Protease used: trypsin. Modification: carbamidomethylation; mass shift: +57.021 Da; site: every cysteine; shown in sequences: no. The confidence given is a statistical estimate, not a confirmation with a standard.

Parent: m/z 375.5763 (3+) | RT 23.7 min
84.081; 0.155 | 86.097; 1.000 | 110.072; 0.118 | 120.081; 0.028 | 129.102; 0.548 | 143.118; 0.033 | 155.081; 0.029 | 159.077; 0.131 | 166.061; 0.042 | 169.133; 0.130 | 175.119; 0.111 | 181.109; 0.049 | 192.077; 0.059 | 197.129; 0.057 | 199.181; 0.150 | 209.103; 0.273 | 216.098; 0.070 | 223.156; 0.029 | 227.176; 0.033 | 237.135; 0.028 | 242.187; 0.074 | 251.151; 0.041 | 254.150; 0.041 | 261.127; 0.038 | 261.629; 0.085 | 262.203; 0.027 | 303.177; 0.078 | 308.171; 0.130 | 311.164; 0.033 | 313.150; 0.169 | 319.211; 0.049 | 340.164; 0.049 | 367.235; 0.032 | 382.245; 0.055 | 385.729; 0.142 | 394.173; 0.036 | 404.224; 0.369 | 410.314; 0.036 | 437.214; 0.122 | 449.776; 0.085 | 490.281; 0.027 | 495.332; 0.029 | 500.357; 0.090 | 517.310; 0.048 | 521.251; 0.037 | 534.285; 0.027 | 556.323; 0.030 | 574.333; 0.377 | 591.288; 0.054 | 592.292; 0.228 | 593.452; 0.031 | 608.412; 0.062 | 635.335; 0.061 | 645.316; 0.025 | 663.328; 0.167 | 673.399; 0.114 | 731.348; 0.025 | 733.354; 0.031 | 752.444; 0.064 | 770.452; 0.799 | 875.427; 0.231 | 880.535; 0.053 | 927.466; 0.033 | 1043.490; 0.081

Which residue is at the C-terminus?
R, arginine.

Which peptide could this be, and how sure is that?
1. ILKPVGLTQR, firm, 99%

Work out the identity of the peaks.
175.12 y1, 303.18 y2, 404.22 y3, 517.31 y4, 574.33 y5, 673.40 y6, 770.45 y7, 385.73 y7^2+, 449.78 y8^2+, 227.18 b2, 608.41 b6, 556.32 y5-18, 752.44 y7-18, 880.54 y8-18, 169.13 b3-18^2+, 199.18 a2, 197.13 int. PV, 242.19 int. LK, 254.15 int. PVG, 367.24 int. PVGL, 382.25 int. KPVG, 84.08 imm. K-17, 86.10 imm. L/I

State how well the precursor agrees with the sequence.
With a calculated m/z of 375.5765, the error comes to -0.6 ppm.

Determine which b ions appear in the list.
b2 and b6.